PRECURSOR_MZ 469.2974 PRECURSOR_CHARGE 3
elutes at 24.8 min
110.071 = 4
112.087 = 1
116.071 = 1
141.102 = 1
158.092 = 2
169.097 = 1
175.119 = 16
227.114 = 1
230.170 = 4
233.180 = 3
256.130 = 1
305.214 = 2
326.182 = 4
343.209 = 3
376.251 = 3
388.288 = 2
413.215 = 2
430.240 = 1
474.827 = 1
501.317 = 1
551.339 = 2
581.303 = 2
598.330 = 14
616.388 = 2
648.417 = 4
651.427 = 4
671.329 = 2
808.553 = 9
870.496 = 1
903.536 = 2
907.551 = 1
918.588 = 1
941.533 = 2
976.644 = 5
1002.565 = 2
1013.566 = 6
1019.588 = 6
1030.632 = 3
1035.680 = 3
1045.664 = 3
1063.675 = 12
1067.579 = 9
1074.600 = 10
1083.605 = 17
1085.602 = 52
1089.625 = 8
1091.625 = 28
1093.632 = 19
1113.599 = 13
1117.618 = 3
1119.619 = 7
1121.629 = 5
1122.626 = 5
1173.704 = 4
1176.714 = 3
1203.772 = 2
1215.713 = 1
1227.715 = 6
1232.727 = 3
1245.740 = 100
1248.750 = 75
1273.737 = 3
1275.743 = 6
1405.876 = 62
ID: (tmtpro)-AK(tmtpro)PASPAR (good)
Elemental formula: C50[13C]14H110N14[15N]4O16
Theoretical neutral mass: 1404.8698 Da
Share of listed intensity explained: 26%
Bonds covered: 5 of 7
Stretches of unproven order: P3-A4, P6-A7
What each peak is: 175.119: y1 +R; 343.209: y3 +PA; 430.240: y4 +S; 598.330: y6 +PA; 1030.632: y7 +K(tmtpro); 376.251: b1 +(tmtpro)-A; 808.553: b2 +K(tmtpro); 976.644: b4 +PA; 1063.675: b5 +S; 616.388: b7^2 +PA; 158.092: y1-NH3; 326.182: y3-NH3; 413.215: y4-NH3; 581.303: y6-NH3; 1045.664: b5-H2O; 1035.680: a5; 1405.876: precursor; 112.087: immonium R-NH3; 305.214: whole tag

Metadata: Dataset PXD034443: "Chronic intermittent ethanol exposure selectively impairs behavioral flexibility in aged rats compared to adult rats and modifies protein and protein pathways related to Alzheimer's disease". Material from Rattus norvegicus was analysed. Sample conditions: material: hippocampus; time: aged (70 weeks old at start); tmt mix: ethanol gavage and water gavage rats; fraction: 13. Cleavage enzyme: trypsin. The mass spectrometer used for acquisition was Q Exactive HF.